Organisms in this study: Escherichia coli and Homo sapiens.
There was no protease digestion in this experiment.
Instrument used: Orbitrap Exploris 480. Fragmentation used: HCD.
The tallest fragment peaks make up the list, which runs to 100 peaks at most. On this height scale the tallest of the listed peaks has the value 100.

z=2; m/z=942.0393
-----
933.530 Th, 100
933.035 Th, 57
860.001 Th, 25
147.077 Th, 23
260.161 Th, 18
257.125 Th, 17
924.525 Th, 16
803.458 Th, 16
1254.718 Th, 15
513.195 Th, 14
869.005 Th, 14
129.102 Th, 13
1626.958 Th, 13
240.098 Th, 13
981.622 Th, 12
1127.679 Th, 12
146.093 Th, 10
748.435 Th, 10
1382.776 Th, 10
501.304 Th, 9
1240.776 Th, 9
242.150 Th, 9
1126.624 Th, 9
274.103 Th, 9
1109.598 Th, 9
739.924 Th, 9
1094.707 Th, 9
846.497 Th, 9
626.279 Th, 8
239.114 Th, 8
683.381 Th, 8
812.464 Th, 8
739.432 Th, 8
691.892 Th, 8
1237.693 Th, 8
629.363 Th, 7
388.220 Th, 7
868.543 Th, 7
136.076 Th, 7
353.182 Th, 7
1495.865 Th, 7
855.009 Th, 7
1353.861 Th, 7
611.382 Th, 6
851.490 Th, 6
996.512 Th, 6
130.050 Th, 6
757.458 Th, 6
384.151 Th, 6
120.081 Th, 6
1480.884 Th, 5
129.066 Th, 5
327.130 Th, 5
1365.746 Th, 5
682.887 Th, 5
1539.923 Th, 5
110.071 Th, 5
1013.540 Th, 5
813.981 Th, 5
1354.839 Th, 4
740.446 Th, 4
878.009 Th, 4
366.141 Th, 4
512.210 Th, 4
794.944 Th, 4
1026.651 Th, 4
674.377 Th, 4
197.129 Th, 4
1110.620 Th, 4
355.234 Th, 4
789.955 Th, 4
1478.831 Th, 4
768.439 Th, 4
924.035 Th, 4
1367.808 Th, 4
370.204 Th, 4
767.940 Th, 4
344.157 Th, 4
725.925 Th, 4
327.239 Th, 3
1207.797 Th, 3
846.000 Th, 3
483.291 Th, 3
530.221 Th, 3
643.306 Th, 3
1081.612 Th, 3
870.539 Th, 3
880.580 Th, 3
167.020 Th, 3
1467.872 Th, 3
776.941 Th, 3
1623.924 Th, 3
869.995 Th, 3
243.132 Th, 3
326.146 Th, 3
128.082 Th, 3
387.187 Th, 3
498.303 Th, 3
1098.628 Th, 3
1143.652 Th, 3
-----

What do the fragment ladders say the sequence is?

The neutral mass is 1882.064 Da for the 2+ precursor at m/z 942.0393.

Beginning at water plus a proton (19.018), read the y ions from the C-terminus:
y1 147.077: +128.059 = Q
y2 260.161: +113.084 = L/I
y 388.220: +128.059 = tentatively Q, or A + G, order unknown
y 501.304: +113.084 = L/I
y 629.363: +128.059 = Q
y 757.458: +128.095 = K
y 870.539: +113.081 = L/I
y 1026.651: +156.112 = R
y 1240.776: +214.125 = tentatively L/I + T, order unknown
y 1353.861: +113.085 = L/I
y 1539.923: +186.062 = tentatively W, or A + D, or E + G, order unknown
y 1626.958: +87.035 = S
Intact peptide (MH+) less the final y ion: 256.11 = a mass that would fit Q + Q

From the N-terminus, the b series, with one proton (1.007) as its origin:
b2 257.125: +256.118 = a mass that would fit Q + Q
b3 344.157: +87.032 = S
b 530.221: +186.064 = tentatively W, or A + D, or E + G, order unknown
b 643.306: +113.085 = L/I
b 1013.540: +370.234 = residues left unassigned
b 1126.624: +113.084 = L/I
b 1254.718: +128.094 = K
b 1382.776: +128.058 = Q
b 1495.865: +113.089 = L/I
b 1623.924: +128.059 = tentatively Q, or A + G, order unknown
From the final b ion to the whole peptide (MH+ minus water): 241.14 = tentatively L/I + Q, order unknown

Combined: (256.118 Da)S(186.064 Da)L(214.125 Da)RLKQL(128.059 Da)LQ. These steps give only the mass of each gap. L stands for leucine or isoleucine, which have the same mass.

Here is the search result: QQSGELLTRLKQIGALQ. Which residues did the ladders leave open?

256.118 Da is QQ, whose residues add up to 256.117.
186.064 Da is GE, whose residues add up to 186.064.
214.125 Da is LT, whose residues add up to 214.132.
128.059 Da is GA, whose residues add up to 128.059.
Calculated mass 1882.064 Da; observed 1882.064 Da.

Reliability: 0.99
Explained peaks:
precursor-17^2	933.530
precursor-18^2	933.035
b16-18^2	860.001
y1	147.077
y2	260.161
b2	257.125
b15-18^2	803.458
b11	1254.718
b5-17	513.195
b16^2	869.005
y15	1626.958
b2-17	240.098
b13^2	748.435
b12	1382.776
y5	501.304
y11	1240.776
y2-18	242.150
b10	1126.624
internal SGE	274.103
b10-17	1109.598
b13-17^2	739.924
b6-17	626.279
b2-18	239.114
b12-17^2	683.381
b15^2	812.464
b13-18^2	739.432
b12^2	691.892
b11-17	1237.693
y6	629.363
y4	388.220
b13	1495.865
y12	1353.861
b9-17	996.512
y1-17	130.050
y7	757.458
b4-17	384.151
y1-18	129.066
b3-17	327.130
b12-17	1365.746
b12-18^2	682.887
y14	1539.923
b9	1013.540
y15^2	813.981
y16^2	878.009
b5-18	512.210
y9	1026.651
internal IGAL	355.234
b13-17	1478.831
b14-17^2	768.439
b14-18^2	767.940
b3	344.157
b5	530.221
b6	643.306
y8	870.539
a13	1467.872
b14^2	776.941
b15	1623.924
y2-17	243.132
b3-18	326.146
internal SGEL	387.187
a10	1098.628